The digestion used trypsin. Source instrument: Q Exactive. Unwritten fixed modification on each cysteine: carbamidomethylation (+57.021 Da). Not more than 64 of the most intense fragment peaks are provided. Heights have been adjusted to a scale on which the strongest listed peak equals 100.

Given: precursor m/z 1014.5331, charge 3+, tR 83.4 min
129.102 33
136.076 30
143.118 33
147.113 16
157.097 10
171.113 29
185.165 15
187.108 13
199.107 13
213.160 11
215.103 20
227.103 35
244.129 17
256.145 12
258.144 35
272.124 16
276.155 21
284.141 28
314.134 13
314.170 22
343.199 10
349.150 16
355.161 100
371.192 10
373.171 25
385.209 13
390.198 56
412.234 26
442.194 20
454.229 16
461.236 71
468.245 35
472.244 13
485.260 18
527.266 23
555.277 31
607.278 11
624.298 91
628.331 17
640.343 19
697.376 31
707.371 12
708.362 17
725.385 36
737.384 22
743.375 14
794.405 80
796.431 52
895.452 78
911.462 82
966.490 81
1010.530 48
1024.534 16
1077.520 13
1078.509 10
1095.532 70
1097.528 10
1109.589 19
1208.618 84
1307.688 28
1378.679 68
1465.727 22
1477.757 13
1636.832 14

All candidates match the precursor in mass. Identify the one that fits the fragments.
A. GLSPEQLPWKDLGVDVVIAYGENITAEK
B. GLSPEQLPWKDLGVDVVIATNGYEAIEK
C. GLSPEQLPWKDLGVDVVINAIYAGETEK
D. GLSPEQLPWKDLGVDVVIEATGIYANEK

Candidate D.

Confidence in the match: 0.99
Peaks accounted for: 147.113 y1; 276.155 y2; 390.198 y3; 461.236 y4; 624.298 y5; 737.384 y6; 794.405 y7; 895.452 y8; 966.490 y9; 1095.532 y10; 1208.618 y11; 1307.688 y12; 171.113 b2; 258.144 b3; 725.385 b7; 129.102 y1-H2O; 373.171 y3-NH3; 607.278 y5-NH3; 1077.520 y10-H2O; 1078.509 y10-NH3; 707.371 b7-H2O; 708.362 b7-NH3; 143.118 a2; 157.097 internal GV; 185.165 internal VI-CO; 187.108 internal VD-CO; 199.107 internal PE-CO; 213.160 internal VI; 215.103 internal VD; 227.103 internal PE; 244.129 internal KD; 256.145 internal PW-CO; 272.124 internal GVD; 284.141 internal PW; 314.134 internal SPE; 314.170 internal VDV; 343.199 internal ATGI; 349.150 internal YAN; 355.161 internal PEQ; 371.192 internal EQL; 385.209 internal DLGV; 412.234 internal PWK; 442.194 internal SPEQ; 468.245 internal PEQL; 640.343 internal PWKDL; 136.076 Y immonium